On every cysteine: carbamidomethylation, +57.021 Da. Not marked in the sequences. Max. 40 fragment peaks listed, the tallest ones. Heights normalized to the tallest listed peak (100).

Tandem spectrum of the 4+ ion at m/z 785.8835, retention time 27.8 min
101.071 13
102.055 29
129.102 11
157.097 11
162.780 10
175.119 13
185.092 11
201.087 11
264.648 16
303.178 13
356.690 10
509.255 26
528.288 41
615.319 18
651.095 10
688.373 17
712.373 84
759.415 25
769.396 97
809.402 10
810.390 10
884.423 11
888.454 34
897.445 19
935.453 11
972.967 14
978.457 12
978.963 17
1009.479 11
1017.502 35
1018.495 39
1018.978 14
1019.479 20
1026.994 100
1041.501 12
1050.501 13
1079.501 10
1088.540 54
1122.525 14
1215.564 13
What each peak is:
101.071,imm. Q
102.055,imm. E
157.097,int. PS-CO
175.119,y1
185.092,int. PS
201.087,int. AE
264.648,y5++
303.178,y3
356.690,y7++
509.255,b9++
528.288,y5
615.319,y6
688.373,b6
712.373,y7
759.415,b7
769.396,y8
810.390,b25+++
884.423,y19++
888.454,b8
897.445,y9
978.457,y21++
978.963,y21++ M+1
1017.502,b9
1018.495,y22-NH3++
1026.994,y22++
1041.501,y11
1050.501,b21++
1088.540,b10
1122.525,b23++
Best candidate: VLRDGFAEEAPSTSRGPGGSQGSQGPSPQGAR
Conf.: 90%
Modifications: none | Elemental formula: C129H206N44O48 | Theoretical neutral mass: 3139.5031 Da | Matched intensity: 86% | Cleavages seen: 15 of 31 | Protein match: Non-structural maintenance of chromosomes element 3 homolog (NSMCE3, Q96MG7) | Taxon: Homo sapiens | Precursor neutral mass: 3139.505 Da

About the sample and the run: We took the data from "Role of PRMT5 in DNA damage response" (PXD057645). Sample source (organism): Homo sapiens. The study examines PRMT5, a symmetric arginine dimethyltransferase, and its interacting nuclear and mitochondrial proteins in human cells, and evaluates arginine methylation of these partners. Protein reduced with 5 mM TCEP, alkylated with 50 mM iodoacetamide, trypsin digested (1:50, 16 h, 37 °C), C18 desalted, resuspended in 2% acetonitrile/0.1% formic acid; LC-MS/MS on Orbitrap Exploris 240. For digestion, trypsin was used. Instrument and fragmentation method: Orbitrap Exploris 240, HCD.